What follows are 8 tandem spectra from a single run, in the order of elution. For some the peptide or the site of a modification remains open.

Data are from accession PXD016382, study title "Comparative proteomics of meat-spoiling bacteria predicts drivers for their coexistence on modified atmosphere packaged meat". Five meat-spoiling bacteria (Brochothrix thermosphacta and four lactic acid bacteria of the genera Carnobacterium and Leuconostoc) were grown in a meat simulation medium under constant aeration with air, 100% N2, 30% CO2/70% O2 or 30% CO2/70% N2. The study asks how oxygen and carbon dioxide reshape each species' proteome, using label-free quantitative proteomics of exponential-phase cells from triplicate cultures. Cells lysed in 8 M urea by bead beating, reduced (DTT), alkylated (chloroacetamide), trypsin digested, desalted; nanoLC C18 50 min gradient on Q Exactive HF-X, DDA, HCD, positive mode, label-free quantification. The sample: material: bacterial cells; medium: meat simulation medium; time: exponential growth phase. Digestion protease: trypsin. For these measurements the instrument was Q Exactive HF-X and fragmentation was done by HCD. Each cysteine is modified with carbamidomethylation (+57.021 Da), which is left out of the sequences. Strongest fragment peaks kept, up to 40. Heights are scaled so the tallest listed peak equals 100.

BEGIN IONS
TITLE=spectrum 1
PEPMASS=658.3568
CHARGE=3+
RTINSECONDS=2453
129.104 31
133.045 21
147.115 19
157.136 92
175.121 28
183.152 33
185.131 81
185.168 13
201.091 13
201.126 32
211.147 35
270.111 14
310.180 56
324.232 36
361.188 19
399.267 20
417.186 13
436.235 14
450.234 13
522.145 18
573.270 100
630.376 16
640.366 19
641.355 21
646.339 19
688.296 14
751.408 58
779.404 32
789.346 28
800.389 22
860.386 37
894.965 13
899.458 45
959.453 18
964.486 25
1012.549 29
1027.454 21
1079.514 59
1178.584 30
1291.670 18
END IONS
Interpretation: LAEGTPILVN[Deamidated]GQPEKDYK
Match confidence: 0.99
Modifications: deamidation on N10
Bond coverage: 9 of 17
Identified fragments: 147.115 -> y1; 310.180 -> y2; 779.404 -> y6; 964.486 -> y8; 1079.514 -> y9; 1178.584 -> y10; 1291.670 -> y11; 646.339 -> y11 2+; 751.408 -> y13 2+; 894.965 -> y16 2+; 185.131 -> b2; 129.104 -> y1-H2O; 157.136 -> a2; 183.152 -> PI-CO internal; 201.091 -> AE internal; 211.147 -> PI internal; 324.232 -> PIL internal

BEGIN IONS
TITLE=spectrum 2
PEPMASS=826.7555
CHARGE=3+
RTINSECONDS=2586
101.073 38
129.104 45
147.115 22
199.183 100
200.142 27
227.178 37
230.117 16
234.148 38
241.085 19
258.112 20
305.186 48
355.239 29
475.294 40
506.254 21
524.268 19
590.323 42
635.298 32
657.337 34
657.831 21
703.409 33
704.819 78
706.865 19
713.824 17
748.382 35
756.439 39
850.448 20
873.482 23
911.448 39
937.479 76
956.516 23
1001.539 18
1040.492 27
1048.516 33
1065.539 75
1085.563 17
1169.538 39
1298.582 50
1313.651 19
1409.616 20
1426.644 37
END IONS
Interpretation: AKVETQVAEENNVQSM[Oxidation]IDGLASK as its M+1 isotope
Match confidence: 0.99
Modifications: oxidation on M16
Bond coverage: 14 of 22
Identified fragments: 147.115 -> y1; 234.148 -> y2; 305.186 -> y3; 475.294 -> y5; 590.323 -> y6; 703.409 -> y7; 850.448 -> y8; 937.479 -> y9; 1065.539 -> y10; 200.142 -> b2; 756.439 -> b7; 956.516 -> b9; 1085.563 -> b10; 1313.651 -> b12; 706.865 -> b13 2+; 129.104 -> y1-H2O; 873.482 -> y9-CH4SO; 1001.539 -> y10-CH4SO; 1048.516 -> y10-NH3; 524.268 -> y10-H2O 2+; 230.117 -> TQ internal; 101.073 -> imm(Q)

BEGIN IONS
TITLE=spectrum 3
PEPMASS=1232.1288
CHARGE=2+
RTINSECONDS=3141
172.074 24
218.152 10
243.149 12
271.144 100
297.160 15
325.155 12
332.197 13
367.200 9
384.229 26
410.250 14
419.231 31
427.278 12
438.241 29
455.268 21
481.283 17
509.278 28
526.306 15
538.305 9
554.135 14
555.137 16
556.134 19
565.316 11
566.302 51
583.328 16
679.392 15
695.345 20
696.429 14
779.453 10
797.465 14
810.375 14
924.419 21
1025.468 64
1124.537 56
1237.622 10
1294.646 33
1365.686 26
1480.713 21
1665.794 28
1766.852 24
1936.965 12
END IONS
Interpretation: NGVLAAGLTGQDAGIVTNDEFSNAK as its M+1 isotope
Match confidence: 0.99
Modifications: none
Bond coverage: 21 of 24
Identified fragments: 218.152 -> y2; 332.197 -> y3; 419.231 -> y4; 566.302 -> y5; 695.345 -> y6; 810.375 -> y7; 924.419 -> y8; 1025.468 -> y9; 1124.537 -> y10; 1237.622 -> y11; 1294.646 -> y12; 1365.686 -> y13; 1480.713 -> y14; 1665.794 -> y16; 1766.852 -> y17; 1936.965 -> y19; 172.074 -> b2; 271.144 -> b3; 384.229 -> b4; 455.268 -> b5; 526.306 -> b6; 583.328 -> b7; 797.465 -> b9; 367.200 -> b4-NH3; 438.241 -> b5-NH3; 509.278 -> b6-NH3; 565.316 -> b7-H2O; 679.392 -> b8-NH3; 779.453 -> b9-H2O; 243.149 -> a3

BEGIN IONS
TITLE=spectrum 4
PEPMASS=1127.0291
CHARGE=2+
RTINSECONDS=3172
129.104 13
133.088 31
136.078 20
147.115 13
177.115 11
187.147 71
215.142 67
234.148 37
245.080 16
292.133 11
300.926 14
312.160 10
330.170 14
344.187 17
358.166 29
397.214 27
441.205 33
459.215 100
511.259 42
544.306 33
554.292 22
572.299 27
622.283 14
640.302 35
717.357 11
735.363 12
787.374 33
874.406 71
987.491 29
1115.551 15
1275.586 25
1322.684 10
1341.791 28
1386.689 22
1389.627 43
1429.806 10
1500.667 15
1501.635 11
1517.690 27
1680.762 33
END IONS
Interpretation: TLEDIYQNCQLSFENYSK as its M+1 isotope
Match confidence: 0.99
Modifications: only the fixed ones
Bond coverage: 16 of 17
Identified fragments: 147.115 -> y1; 234.148 -> y2; 397.214 -> y3; 511.259 -> y4; 640.302 -> y5; 787.374 -> y6; 874.406 -> y7; 987.491 -> y8; 1115.551 -> y9; 1275.586 -> y10; 1389.627 -> y11; 1517.690 -> y12; 1680.762 -> y13; 215.142 -> b2; 344.187 -> b3; 459.215 -> b4; 572.299 -> b5; 735.363 -> b6; 129.104 -> y1-H2O; 1500.667 -> y12-NH3; 441.205 -> b4-H2O; 554.292 -> b5-H2O; 717.357 -> b6-H2O; 187.147 -> a2; 544.306 -> a5; 245.080 -> ED internal; 292.133 -> YQ internal; 358.166 -> LED internal; 136.078 -> imm(Y)

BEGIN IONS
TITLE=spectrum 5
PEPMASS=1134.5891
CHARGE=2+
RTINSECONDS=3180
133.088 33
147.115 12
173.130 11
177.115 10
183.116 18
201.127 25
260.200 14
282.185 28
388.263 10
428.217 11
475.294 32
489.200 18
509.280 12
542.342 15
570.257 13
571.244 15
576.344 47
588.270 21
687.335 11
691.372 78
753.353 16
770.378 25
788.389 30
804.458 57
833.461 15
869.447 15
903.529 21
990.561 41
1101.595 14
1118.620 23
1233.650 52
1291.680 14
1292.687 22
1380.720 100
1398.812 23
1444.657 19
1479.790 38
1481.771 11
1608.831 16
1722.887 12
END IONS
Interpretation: VTVSGTNEVFDQSVIDTSQLK as its M+1 isotope
Match confidence: 0.99
Modifications: none
Bond coverage: 16 of 20
Identified fragments: 147.115 -> y1; 260.200 -> y2; 388.263 -> y3; 475.294 -> y4; 576.344 -> y5; 691.372 -> y6; 804.458 -> y7; 903.529 -> y8; 990.561 -> y9; 1118.620 -> y10; 1233.650 -> y11; 1380.720 -> y12; 1479.790 -> y13; 1608.831 -> y14; 1722.887 -> y15; 201.127 -> b2; 788.389 -> b8; 1101.595 -> y10-NH3; 183.116 -> b2-H2O; 282.185 -> b3-H2O; 770.378 -> b8-H2O; 869.447 -> b9-H2O; 173.130 -> a2

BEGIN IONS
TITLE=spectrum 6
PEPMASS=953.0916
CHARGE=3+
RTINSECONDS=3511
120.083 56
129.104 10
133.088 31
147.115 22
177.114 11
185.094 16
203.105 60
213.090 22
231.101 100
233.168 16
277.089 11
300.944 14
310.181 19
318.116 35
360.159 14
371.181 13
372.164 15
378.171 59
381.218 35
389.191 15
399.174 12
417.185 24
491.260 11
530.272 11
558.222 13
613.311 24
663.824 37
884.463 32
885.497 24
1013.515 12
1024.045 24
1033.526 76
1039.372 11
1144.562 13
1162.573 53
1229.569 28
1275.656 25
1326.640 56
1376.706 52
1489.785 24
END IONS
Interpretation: unassigned

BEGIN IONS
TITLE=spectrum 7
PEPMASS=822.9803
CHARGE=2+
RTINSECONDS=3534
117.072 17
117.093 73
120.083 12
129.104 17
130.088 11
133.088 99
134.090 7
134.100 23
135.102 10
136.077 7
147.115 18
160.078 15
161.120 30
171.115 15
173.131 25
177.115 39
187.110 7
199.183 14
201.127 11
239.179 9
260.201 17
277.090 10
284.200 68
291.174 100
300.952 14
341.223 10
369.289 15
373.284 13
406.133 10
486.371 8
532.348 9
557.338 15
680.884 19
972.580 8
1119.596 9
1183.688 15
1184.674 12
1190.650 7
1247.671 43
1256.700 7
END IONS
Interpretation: IGIIGAM[Oxidation]EEEVILLK as its M+1 isotope
Match confidence: 0.99
Modifications: oxidation on M7
Bond coverage: 10 of 14
Identified fragments: 147.115 -> y1; 260.201 -> y2; 373.284 -> y3; 486.371 -> y4; 972.580 -> y8; 1119.596 -> y9; 1190.650 -> y10; 1247.671 -> y11; 680.884 -> y12 2+; 171.115 -> b2; 284.200 -> b3; 129.104 -> y1-H2O; 130.088 -> y1-NH3; 341.223 -> GIIG internal; 406.133 -> M[Oxidation]EE internal

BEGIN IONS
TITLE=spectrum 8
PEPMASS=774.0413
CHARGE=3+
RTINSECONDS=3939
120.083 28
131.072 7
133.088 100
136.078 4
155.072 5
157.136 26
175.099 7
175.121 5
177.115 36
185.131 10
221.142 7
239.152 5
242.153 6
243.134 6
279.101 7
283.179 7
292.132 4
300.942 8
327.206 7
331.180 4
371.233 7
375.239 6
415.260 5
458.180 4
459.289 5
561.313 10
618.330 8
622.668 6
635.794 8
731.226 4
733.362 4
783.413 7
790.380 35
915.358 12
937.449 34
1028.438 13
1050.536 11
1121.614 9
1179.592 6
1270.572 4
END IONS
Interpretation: ALGFGSDDQILEIFGDNESLR with an aluminium ion in place of three protons (+23.958 Da) (unlocalised)
Match confidence: 0.90
Identified fragments: 175.121 -> y1; 375.239 -> y3; 618.330 -> y5; 733.362 -> y6; 790.380 -> y7; 937.449 -> y8; 1050.536 -> y9; 1179.592 -> y10; 185.131 -> b2; 242.153 -> b3; 915.358 -> b9; 1028.438 -> b10; 1270.572 -> b12; 157.136 -> a2; 292.132 -> FGS internal; 120.083 -> imm(F)